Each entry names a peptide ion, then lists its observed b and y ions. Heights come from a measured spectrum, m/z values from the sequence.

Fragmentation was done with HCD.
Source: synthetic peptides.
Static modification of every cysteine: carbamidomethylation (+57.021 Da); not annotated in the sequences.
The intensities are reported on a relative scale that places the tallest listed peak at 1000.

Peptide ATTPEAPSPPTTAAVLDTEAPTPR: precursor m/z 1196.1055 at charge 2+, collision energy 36
(173.092 40) (b2) / (272.172 111) (y2) / (371.193 82) (b4) / (470.272 222) (y4) / (500.235 46) (b5) /
(541.309 448) (y5) / (571.272 68) (b6) / (670.352 62) (y6) / (771.400 762) (y7) / (818.931 1000) (y16(2+)) /
(886.427 199) (y8) / (946.492 35) (y19(2+)) / (999.511 336) (y9) / (1098.579 223) (y10) / (1169.616 271) (y11) /
(1240.653 227) (y12) / (1341.701 153) (y13) / (1442.749 102) (y14) / (1539.801 356) (y15) / (1636.854 500) (y16) /
(1723.886 103) (y17) / (1820.939 534) (y18) / (1891.976 54) (y19)

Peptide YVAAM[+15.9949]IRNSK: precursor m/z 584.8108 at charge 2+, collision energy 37
(147.113 124) (y1) / (234.145 49) (y2) / (263.139 726) (b2) / (334.176 225) (b3) / (348.188 51) (y3) /
(382.708 58) (y6(2+)) / (405.213 37) (b4) / (418.226 116) (y7(2+)) / (453.745 311) (y8(2+)) / (503.279 110) (y9(2+)) /
(504.289 130) (y4) / (617.373 208) (y5) / (764.408 177) (y6) / (821.434 13) (b7) / (835.445 292) (y7) /
(906.483 1000) (y8) / (1005.551 83) (y9)

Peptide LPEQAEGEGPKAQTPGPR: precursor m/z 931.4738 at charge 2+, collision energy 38
(175.119 97) (y1) / (211.144 319) (b2) / (272.172 94) (y2) / (329.193 82) (y3) / (340.187 243) (b3) /
(426.246 673) (y4) / (468.245 224) (b4) / (476.272 64) (y9(2+)) / (504.783 125) (y10(2+)) / (527.294 249) (y5) /
(539.282 121) (b5) / (597.815 140) (y12(2+)) / (655.352 252) (y6) / (662.336 82) (y13(2+)) / (668.325 82) (b6) /
(668.331 82) (b13(2+)) / (697.855 111) (y14(2+)) / (726.389 401) (y7) / (761.884 88) (y15(2+)) / (826.405 49) (y16(2+)) /
(854.484 75) (y8) / (874.932 237) (y17(2+)) / (951.537 376) (y9) / (1008.559 1000) (y10) / (1137.601 243) (y11) /
(1194.623 921) (y12) / (1323.665 468) (y13) / (1394.702 359) (y14) / (1522.761 90) (y15) / (1651.803 136) (y16)